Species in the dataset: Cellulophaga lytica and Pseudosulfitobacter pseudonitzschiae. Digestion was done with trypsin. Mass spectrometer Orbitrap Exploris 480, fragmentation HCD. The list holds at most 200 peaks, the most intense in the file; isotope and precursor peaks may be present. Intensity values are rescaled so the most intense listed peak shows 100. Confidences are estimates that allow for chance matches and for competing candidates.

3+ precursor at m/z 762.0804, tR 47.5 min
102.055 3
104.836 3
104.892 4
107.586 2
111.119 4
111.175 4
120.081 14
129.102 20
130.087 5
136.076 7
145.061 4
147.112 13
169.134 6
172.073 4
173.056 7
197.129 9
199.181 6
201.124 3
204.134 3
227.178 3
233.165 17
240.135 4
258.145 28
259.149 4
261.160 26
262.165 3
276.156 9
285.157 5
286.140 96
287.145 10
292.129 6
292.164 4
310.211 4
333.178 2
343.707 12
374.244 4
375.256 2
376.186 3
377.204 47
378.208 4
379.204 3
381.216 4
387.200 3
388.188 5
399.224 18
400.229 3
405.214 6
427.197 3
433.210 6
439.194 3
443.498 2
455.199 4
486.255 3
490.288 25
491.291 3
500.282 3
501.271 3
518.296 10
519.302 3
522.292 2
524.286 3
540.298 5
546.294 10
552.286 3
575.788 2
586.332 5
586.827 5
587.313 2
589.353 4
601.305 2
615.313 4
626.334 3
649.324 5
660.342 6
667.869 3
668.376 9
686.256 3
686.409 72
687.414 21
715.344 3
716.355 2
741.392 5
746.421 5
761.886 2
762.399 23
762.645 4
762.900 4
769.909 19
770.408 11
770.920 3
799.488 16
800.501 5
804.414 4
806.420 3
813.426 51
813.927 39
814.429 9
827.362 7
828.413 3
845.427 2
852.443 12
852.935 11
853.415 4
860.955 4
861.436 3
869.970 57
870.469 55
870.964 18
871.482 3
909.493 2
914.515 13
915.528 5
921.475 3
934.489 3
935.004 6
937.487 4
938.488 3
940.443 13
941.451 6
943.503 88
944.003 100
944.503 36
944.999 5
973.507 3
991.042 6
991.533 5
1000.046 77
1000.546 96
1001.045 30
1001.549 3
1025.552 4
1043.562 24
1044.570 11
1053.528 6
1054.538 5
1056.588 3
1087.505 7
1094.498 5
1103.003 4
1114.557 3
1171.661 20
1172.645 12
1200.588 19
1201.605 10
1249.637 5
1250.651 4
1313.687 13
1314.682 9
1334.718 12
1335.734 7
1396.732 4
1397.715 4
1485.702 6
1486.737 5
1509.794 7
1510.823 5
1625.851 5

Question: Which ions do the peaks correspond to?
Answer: y1 = 147.112 | y2 = 276.156 | y3 = 377.204 | y4 = 490.288 | y5 = 589.353 | y6 = 686.409 | y6^2 = 343.707 | y7 = 799.488 | y8 = 914.515 | y9 = 1043.562 | y9^2 = 522.292 | y10 = 1171.661 | y10^2 = 586.332 | y11 = 1334.718 | y11^2 = 667.869 | y12^2 = 741.392 | y13^2 = 769.909 | y14 = 1625.851 | y14^2 = 813.426 | y15^2 = 869.970 | y16^2 = 943.503 | y17^2 = 1000.046 | y18^2 = 1056.588 | b2 = 173.056 | b3 = 286.140 | b4 = 399.224 | b5 = 546.294 | y1-H2O = 129.102 | y1-NH3 = 130.087 | y9-H2O = 1025.552 | y14-H2O^2 = 804.414 | y15-H2O^2 = 860.955 | y16-H2O^2 = 934.489 | y17-H2O^2 = 991.042 | b4-H2O = 381.216 | a2 = 145.061 | a3 = 258.145 | a5 = 518.296 | internal PV-CO = 169.134 | internal PV = 197.129 | internal IL-CO = 199.181 | internal LS = 201.124 | internal IL = 227.178 | internal LF-CO = 233.165 | internal LF = 261.160 | internal SGF = 292.129 | internal YK = 292.164 | internal IPV = 310.211 | internal ILF = 374.244 | internal FLSG = 405.214 | internal KEDI = 486.255 | E immonium = 102.055 | F immonium = 120.081 | Y immonium = 136.076 | a3 isotope = 259.149 | internal LF isotope = 262.165 | b3 isotope = 287.145 | y3 isotope = 378.208 | b4 isotope = 400.229 | y4 isotope = 491.291 | a5 isotope = 519.302 | y6 isotope = 687.414 | y13^2 isotope = 770.408 | y14^2 isotope = 813.927 | y14^2 2nd isotope = 814.429 | y15^2 isotope = 870.469 | y15^2 2nd isotope = 870.964 | y16^2 isotope = 944.003 | y16^2 2nd isotope = 944.503 | y16^2 3rd isotope = 944.999 | y17^2 isotope = 1000.546 | y17^2 2nd isotope = 1001.045 | y17^2 3rd isotope = 1001.549 | y9 isotope = 1044.570

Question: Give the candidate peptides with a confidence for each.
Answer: {"DGILFLSGFYKEDIPVITEK": "99%"}

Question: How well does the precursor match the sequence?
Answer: m/z calculated: 762.0752. Resulting error: +6.8 ppm.

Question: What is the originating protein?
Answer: Ribosomal protein L11 methyltransferase (prmA, F0RGF5, Cellulophaga lytica), residues 235 to 254.